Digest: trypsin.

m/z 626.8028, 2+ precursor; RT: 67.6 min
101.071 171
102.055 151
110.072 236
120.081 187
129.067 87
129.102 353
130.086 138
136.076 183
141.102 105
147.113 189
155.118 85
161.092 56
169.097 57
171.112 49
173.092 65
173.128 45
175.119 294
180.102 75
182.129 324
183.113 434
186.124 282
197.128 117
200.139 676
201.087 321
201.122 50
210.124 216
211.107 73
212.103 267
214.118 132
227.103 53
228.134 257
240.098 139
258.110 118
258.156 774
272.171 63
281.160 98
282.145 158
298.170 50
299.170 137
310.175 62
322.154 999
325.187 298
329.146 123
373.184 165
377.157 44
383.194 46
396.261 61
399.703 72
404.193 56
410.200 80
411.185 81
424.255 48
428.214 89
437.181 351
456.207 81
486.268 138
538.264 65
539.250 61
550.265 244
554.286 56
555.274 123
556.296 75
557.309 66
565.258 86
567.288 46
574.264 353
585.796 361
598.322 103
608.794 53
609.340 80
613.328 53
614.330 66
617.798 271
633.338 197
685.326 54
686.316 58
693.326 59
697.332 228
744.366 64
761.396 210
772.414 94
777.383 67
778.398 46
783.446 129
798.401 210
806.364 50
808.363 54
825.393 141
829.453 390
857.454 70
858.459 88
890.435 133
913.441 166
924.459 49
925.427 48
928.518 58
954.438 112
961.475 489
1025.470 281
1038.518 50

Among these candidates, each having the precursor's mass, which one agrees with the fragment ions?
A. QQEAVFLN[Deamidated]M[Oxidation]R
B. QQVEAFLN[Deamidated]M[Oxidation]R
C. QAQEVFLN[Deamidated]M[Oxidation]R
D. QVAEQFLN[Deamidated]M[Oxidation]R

The answer is D, QVAEQFLN[Deamidated]M[Oxidation]R.

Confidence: 0.99
Identified fragments: 101.071 [a(1)], 102.055 [imm E], 120.081 [imm F], 175.119 [y(1)], 200.139 [a(2)], 210.124 [b(2)-18], 211.107 [b(2)-17], 228.134 [b(2)], 258.156 [y(2)-64], 281.160 [b(3)-18], 282.145 [b(3)-17], 299.170 [b(3)], 322.154 [y(2)], 329.146 [internal-AEQ], 373.184 [y(3)-64], 410.200 [b(4)-18], 411.185 [b(4)-17], 428.214 [b(4)], 437.181 [y(3)], 486.268 [y(4)-64], 538.264 [b(5)-18], 539.250 [b(5)-17], 550.265 [y(4)], 617.798 [parent-18(2+)], 633.338 [y(5)-64], 685.326 [b(6)-18], 686.316 [b(6)-17], 697.332 [y(5)], 761.396 [y(6)-64], 808.363 [y(6)-17], 825.393 [y(6)], 890.435 [y(7)-64], 913.441 [b(8)-18], 954.438 [y(7)], 961.475 [y(8)-64], 1025.470 [y(8)]